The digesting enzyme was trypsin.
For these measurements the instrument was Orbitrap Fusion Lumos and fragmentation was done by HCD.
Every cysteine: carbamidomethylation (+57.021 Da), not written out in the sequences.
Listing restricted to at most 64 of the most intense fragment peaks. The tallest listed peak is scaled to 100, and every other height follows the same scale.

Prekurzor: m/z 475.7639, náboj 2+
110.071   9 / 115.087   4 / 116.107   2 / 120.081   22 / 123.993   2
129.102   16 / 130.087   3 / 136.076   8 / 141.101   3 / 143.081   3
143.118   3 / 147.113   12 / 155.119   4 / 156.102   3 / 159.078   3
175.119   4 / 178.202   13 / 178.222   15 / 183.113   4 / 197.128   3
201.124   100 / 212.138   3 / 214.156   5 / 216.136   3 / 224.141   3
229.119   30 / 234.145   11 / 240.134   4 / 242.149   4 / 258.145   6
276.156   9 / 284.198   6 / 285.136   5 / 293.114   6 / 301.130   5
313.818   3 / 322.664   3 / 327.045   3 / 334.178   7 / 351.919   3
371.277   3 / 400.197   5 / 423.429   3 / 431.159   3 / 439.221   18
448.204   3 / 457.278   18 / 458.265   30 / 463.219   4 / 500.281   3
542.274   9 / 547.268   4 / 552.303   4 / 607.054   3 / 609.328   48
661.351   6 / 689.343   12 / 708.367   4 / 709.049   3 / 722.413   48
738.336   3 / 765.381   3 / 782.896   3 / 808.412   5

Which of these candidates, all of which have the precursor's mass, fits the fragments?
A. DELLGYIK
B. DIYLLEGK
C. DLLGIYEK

DLLGIYEK, listed as C. b and y ions matched in the spectrum: 1 for A, 3 for B and 7 for C.

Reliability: 0.99
Assignments:
129.102 y1-H2O
130.087 y1-NH3
136.076 imm Y
147.113 y1
201.124 a2
229.119 b2
258.145 y2-H2O
276.156 y2
284.198 int. LLG
293.114 int. YE
334.178 int. GIY
439.221 y3
463.219 int. GIYE
552.303 y4
609.328 y5
722.413 y6